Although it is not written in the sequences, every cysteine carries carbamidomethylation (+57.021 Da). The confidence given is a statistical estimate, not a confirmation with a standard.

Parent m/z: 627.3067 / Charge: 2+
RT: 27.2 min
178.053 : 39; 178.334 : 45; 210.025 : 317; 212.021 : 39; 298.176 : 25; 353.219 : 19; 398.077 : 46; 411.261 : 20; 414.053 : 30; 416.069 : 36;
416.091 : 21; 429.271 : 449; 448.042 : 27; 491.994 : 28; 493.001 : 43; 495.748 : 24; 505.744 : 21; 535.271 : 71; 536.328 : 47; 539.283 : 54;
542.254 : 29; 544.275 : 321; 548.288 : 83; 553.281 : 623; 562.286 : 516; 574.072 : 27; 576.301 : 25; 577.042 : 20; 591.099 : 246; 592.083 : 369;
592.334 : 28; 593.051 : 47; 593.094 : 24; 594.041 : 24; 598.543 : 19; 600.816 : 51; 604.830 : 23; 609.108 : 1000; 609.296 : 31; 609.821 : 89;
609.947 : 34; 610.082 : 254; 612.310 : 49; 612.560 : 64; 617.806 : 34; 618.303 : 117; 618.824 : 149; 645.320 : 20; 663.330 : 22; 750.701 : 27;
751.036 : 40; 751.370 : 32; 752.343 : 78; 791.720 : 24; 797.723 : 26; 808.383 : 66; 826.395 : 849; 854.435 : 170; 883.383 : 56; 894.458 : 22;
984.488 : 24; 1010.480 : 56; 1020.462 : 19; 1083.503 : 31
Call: VATVMGMCGISK [highly likely, 90%]
Formula: C51H92N14O16S3; Error: +0.8 ppm; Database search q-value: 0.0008; Source protein: N-acetylmuramic acid 6-phosphate etherase (murQ, Q99X30); Protein's organism: Staphylococcus aureus; Neutral mass: 1252.599 Da
What each peak is: y7 at 752.343, y8 at 883.383, y10 at 1083.503, y10(2+) at 542.254, b10 at 1020.462, b4-H2O at 353.219, p-H2O(2+) at 618.303

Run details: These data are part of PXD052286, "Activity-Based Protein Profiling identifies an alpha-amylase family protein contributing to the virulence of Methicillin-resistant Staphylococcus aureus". The sample originates from Staphylococcus aureus. Conditions of this sample: strain: USA300 JE2; material: cells; medium: tryptic soy agar with 100 mM MgCl2; time: 24 h growth; extract: streptavidin enrichment of probe-labelled proteins. Cleaved with trypsin. Measured on LTQ Orbitrap (CID).